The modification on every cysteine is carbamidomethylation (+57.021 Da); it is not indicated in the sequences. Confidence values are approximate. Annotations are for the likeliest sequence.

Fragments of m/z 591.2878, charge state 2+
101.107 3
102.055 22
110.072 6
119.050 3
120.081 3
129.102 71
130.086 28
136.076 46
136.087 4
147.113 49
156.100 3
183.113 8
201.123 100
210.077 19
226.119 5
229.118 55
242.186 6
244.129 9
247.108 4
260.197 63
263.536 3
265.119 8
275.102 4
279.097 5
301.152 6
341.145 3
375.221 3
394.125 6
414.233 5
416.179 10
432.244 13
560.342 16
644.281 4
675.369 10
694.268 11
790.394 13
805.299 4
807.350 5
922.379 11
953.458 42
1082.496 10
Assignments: y1 +K at 147.113; y2 +L at 260.197; y3 +D at 375.221; y4 +G at 432.244; y5 +K at 560.342; y6 +D at 675.369; y7 +D at 790.394; y8 +Y at 953.458; y9 +E at 1082.496; b2 +VE at 229.118; b7 at 807.350; b8 +D at 922.379; y1-18 at 129.102; y1-17 at 130.086; y2-18 at 242.186; y4-18 at 414.233; a2 at 201.123; int DK at 244.129; int YD at 279.097; int DKG at 301.152; int YDD at 394.125; int DDKG at 416.179; Imm-K at 101.107; Imm-E at 102.055; Imm-Y at 136.076
Rank 1: VEYDDKGDLK
ID confidence: secure
Formula: C51H80N12O20; Precursor mass error: -0.1 ppm; Explained intensity: 87%; Protein match: ABC-type transporter, periplasmic component: HAAT family (livK1, Q0K8G3); Protein positions: 343-352; Species: Cupriavidus necator; Observed mass: 1180.561 Da

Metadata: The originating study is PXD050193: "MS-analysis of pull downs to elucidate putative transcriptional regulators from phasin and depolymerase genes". organism=Cupriavidus necator H16. Conditions of this sample: strain: Re2058/pCB113 (derived from H16); material: promoter pull-down eluate from crude protein extract; medium: mineral salts medium with canola oil and urea; treatment: promoter DNA pull-down. The digesting enzyme was trypsin. The instrument used was Q Exactive HF. Fragment m/z values are singly charged equivalents where a charge could be assigned, and as recorded otherwise.